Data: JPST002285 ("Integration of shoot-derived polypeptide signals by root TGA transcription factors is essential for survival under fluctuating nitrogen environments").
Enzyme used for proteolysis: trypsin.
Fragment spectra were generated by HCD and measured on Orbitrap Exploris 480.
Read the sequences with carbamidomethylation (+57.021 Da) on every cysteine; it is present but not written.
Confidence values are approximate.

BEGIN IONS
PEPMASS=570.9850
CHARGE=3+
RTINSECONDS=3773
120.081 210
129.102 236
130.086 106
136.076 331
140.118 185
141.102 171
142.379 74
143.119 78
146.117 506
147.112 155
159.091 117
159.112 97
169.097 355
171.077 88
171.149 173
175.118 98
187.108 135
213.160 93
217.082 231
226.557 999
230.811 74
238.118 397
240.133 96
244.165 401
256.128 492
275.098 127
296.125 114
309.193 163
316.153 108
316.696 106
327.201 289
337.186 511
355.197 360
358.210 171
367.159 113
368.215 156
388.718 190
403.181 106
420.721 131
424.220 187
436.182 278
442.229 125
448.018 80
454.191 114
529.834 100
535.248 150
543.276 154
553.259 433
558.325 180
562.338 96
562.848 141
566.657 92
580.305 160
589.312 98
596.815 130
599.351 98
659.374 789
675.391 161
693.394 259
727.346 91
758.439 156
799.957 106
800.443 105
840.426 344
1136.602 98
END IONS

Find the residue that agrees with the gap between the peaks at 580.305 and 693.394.
Peak-to-peak difference 113.089; matches leucine or isoleucine (L/I), residue mass 113.084.

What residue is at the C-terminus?
That is lysine (K).

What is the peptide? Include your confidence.
LLHESLM(ox)LVTSLNPK
Estimated probability: 99%
Alternative assignments: none

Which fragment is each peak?
y1 at 147.112; y2 at 244.165; y3 at 358.210; y5 at 558.325; y6 at 659.374; y7 at 758.439; b5 at 580.305; b6 at 693.394; b7 at 840.426; b7++ at 420.721; y1-H2O at 129.102; y1-NH3 at 130.086; b6-H2O at 675.391

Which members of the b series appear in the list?
b5, b6 and b7.

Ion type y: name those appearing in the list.
y1, y2, y3, y5, y6 and y7.

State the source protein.
Fumarate hydratase 1, mitochondrial (FUM1, P93033), residues 429 to 443 (other genes whose proteins hold it: 4).

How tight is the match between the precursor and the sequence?
Using the theoretical m/z of 570.9868, one obtains an error of -3.2 ppm.